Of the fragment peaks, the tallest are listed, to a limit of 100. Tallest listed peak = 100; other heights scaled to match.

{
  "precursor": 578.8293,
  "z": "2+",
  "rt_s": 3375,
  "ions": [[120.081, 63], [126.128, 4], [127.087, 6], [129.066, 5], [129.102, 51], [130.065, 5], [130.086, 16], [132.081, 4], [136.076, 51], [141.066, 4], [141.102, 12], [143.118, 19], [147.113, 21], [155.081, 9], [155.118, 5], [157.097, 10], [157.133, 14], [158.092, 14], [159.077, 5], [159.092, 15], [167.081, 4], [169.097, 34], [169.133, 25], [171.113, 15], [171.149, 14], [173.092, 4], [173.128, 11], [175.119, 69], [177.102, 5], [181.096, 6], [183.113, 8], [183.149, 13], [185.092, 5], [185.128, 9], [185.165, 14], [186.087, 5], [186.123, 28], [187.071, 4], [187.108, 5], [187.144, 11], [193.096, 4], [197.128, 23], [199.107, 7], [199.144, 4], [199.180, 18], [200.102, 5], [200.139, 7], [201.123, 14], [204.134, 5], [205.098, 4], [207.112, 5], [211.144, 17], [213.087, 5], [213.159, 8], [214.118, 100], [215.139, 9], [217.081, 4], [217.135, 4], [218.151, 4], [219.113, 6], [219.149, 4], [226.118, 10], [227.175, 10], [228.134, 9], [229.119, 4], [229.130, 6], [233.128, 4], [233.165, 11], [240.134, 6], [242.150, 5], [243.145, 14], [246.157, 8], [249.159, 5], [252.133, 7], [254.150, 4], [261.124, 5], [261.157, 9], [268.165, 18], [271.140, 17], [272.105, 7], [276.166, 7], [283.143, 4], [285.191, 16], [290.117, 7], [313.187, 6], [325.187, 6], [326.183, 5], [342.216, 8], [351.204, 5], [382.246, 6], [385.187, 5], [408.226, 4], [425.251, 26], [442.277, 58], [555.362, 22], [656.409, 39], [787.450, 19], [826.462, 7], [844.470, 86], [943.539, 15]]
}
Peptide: GGVVGMTLPVAR 99%
Mods: none; Formula: C50H89N15O14S; Intensity explained: 40%; Bond coverage: 8 of 11; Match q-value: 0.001; Protein match: Putative short-chain dehydrogenase/reductase SDR (BN381_210100, R4YYK4); Location: 170-181; Order not shown by the fragments: G1-V3, P9-V10
Assignments: 175.12 = y1 | 246.16 = y2 | 442.28 = y4 | 555.36 = y5 | 656.41 = y6 | 787.45 = y7 | 844.47 = y8 | 943.54 = y9 | 214.12 = b3 | 313.19 = b4 | 158.09 = y1-NH3 | 229.13 = y2-NH3 | 425.25 = y4-NH3 | 826.46 = y8-H2O | 186.12 = a3 | 285.19 = a4 | 268.17 = PVA internal | 272.11 = GMT-H2O internal | 290.12 = GMT internal

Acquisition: Sample conditions: organism: wastewater treatment plant microbial community; extract: total protein, tryptic peptides. Digestion: trypsin. Instrument and fragmentation method: Q Exactive Plus, HCD.